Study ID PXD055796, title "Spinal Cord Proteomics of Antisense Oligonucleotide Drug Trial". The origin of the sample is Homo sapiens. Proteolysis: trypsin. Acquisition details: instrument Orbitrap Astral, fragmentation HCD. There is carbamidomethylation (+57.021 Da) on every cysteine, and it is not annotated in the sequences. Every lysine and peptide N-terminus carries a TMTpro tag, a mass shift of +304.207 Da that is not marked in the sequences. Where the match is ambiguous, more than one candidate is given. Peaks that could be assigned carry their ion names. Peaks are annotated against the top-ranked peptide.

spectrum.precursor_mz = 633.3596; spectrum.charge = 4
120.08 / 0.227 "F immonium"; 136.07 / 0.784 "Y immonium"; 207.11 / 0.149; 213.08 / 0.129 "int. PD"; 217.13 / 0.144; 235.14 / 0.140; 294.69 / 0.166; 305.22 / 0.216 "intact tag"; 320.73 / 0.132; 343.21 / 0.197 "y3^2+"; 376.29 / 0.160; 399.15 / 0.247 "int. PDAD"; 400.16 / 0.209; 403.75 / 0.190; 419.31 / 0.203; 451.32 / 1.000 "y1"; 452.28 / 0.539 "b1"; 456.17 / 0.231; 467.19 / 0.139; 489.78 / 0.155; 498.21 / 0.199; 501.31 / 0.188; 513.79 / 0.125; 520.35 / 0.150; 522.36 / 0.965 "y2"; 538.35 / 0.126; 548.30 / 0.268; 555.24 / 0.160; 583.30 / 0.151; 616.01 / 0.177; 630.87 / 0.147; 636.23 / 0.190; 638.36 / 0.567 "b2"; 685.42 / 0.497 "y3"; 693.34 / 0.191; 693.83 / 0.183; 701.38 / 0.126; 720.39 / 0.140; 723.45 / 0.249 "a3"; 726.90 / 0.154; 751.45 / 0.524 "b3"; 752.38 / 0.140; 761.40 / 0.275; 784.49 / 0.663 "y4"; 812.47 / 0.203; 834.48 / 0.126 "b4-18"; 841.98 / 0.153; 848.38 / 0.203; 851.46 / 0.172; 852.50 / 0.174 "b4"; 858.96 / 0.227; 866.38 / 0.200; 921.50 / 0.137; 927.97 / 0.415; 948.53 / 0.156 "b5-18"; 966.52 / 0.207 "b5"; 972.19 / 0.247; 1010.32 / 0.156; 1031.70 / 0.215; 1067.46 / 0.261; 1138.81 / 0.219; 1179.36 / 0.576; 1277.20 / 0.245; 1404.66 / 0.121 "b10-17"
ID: FWITNGPDADVLIVYAK (prob. 99%)
PTMs: only the fixed ones | Molecular formula: C108[13C]14H186N22[15N]4O31 | Precursor error: -1.4 ppm | Organism: Homo sapiens | Stretches of unproven order: G6-I13